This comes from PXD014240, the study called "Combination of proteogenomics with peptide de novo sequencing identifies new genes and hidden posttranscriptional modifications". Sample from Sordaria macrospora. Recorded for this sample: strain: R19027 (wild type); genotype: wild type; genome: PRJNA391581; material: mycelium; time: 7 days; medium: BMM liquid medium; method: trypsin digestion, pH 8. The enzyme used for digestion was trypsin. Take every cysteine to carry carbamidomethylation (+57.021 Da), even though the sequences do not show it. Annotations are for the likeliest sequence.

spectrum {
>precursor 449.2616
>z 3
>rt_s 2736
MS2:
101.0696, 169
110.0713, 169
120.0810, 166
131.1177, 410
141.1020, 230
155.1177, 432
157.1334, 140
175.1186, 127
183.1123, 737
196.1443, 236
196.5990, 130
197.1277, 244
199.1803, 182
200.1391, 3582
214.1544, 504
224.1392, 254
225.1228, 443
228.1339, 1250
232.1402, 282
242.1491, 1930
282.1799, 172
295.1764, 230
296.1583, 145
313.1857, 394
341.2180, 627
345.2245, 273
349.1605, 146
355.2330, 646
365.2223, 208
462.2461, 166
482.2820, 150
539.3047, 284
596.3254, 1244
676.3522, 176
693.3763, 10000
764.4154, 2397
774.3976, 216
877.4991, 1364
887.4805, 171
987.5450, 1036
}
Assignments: 693.3763 (y7) | 200.1391 (a2) | 764.4154 (y8) | 242.1491 (int LQ) | 877.4991 (y9) | 228.1339 (b2) | 596.3254 (y6) | 355.2330 (int LLQ) | 341.2180 (b3) | 214.1544 (int LQ-CO) | 313.1857 (int QLA) | 539.3047 (y5) | 232.1402 (y2) | 345.2245 (y3) | 676.3522 (y7-NH3) | 282.1799 (int LAP) | 101.0696 (imm Q) | 110.0713 (imm H) | 462.2461 (int PGGHL) | 482.2820 (y4) | 349.1605 (int PGGH) | 175.1186 (y1)
Sequences that fit:
- NLLQLAPGGHLGR	very high
Modifications: none
Formula: C59H100N20O16
Monoisotopic mass: 1344.7626 Da
Organism: Sordaria macrospora
Measured neutral mass: 1344.763 Da
Peptide ends: one end was not made by the enzyme